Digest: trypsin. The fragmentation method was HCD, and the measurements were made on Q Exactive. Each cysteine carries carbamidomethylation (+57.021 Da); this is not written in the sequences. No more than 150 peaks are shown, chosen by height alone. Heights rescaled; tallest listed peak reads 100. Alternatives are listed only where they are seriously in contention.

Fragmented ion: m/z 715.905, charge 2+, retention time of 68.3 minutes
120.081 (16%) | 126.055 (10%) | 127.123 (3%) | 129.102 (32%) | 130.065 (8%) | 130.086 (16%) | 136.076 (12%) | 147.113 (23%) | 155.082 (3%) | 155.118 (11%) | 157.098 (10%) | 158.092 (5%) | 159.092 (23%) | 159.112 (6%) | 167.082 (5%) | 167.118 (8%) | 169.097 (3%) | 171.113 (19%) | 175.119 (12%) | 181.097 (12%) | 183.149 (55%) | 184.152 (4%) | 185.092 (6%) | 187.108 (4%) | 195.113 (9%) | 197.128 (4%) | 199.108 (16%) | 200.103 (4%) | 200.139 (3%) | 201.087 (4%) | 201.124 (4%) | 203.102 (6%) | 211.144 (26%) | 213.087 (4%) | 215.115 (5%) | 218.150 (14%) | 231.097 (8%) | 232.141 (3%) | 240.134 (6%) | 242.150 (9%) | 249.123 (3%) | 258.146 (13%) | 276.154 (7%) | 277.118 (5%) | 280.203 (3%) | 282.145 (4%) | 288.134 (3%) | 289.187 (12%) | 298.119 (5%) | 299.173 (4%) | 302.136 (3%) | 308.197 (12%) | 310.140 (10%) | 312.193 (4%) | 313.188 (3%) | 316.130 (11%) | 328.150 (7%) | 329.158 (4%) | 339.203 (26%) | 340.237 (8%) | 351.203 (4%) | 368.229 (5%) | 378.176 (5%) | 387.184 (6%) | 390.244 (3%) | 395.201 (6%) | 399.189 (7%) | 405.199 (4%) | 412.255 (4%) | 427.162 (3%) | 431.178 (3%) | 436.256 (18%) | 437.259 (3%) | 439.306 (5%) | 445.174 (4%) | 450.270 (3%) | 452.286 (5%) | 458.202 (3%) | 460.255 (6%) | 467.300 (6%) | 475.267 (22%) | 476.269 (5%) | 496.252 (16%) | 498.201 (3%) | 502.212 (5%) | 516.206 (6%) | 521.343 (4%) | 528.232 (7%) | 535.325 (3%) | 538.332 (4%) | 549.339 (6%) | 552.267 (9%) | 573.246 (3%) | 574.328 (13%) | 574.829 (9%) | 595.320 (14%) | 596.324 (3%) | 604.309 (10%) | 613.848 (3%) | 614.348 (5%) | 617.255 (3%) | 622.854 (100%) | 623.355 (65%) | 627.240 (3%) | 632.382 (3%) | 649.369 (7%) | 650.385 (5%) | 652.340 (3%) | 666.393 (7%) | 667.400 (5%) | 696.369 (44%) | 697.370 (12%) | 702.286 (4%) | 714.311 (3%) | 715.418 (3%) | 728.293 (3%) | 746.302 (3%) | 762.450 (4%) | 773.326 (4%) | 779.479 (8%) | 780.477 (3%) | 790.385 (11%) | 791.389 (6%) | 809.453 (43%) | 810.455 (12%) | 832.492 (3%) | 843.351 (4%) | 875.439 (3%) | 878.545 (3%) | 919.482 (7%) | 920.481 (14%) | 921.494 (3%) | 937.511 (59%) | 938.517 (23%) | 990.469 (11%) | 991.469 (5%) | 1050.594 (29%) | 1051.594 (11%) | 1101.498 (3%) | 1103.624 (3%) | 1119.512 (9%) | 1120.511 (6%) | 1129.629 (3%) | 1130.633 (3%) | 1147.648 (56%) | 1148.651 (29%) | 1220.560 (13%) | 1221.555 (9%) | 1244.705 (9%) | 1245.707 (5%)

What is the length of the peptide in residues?
13 residues in total.

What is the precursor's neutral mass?
In daltons, 1429.795, from (m/z − 1.00728) × 2.

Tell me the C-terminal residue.
R = arginine.

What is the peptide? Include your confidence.
  VSPPIQLTVTYGR - 0.99

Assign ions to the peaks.
622.854 [y11++]; 623.355 [y11++ isotope]; 937.511 [y8]; 1147.648 [y10]; 696.369 [y6]; 809.453 [y7]; 1148.651 [y10 isotope]; 1050.594 [y9]; 339.203 [PIQ internal]; 938.517 [y8 isotope]; 436.256 [PPIQ internal]; 496.252 [y4]; 595.320 [y5]; 920.481 [y8-NH3]; 574.328 [y10++]; 308.197 [PPI internal]; 810.455 [y7 isotope]; 697.370 [y6 isotope]; 175.119 [y1]; 136.076 [immonium Y]; 1051.594 [y9 isotope]; 1244.705 [y11]; 574.829 [y10++ isotope]; 159.112 [a2]; 395.201 [y3]; 460.255 [y8-H2O++]; 549.339 [PPIQL internal]; 650.385 [PPIQLT internal]; 158.092 [y1-NH3]; 215.115 [y2-NH3]; 378.176 [y3-NH3]; 452.286 [PIQL internal]; 1245.707 [y11 isotope]; 187.108 [b2]; 282.145 [SPP internal]; 232.141 [y2]; 613.848 [y11-H2O++]; 1130.633 [y10-H2O isotope]; 596.324 [y5 isotope]; 169.097 [b2-H2O]; 1129.629 [y10-H2O]; 437.259 [PPIQ internal isotope]
Further peaks fit a co-eluting peptide: LPTEAEWEWAAK (2+, m/z 715.85): 147.113 [y1]; 211.144 [b2]; 218.150 [y2]; 289.187 [y3]; 312.193 [b3]; 475.267 [y4]; 604.309 [y5]; 790.385 [y6]; 990.469 [y8]; 1119.512 [y9]; 1220.560 [y10]